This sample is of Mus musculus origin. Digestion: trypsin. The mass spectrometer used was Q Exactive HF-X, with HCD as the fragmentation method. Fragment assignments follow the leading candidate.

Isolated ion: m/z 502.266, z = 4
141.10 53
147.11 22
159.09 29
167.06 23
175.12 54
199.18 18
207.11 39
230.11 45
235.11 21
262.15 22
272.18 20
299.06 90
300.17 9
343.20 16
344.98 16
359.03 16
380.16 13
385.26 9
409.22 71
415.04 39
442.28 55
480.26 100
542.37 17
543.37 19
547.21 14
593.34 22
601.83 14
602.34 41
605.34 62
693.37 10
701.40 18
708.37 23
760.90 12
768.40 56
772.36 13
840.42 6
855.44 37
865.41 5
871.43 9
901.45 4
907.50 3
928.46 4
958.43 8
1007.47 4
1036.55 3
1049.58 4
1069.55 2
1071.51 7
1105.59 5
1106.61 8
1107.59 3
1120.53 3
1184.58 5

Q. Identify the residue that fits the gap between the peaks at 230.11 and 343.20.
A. A difference of 113.09 is observed; it matches leucine or isoleucine (L/I), residue mass 113.08.

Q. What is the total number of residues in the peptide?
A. 17 residues.

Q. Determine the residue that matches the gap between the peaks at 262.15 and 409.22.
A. Delta = 147.07; match: phenylalanine (F) (residue mass 147.07).

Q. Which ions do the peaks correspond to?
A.
y1 +R 175.12
y2 +S 262.15
y3 +F 409.22
y4 +A 480.26
y5 +I 593.34
y6 +D 708.37
y7 +Y 871.43
b2 +TQ 230.11
b3 +L 343.20
b8 907.50
b9 +E 1036.55

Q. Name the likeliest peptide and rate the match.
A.
1. TQLIAHDKEVYDIAFSR (0.99)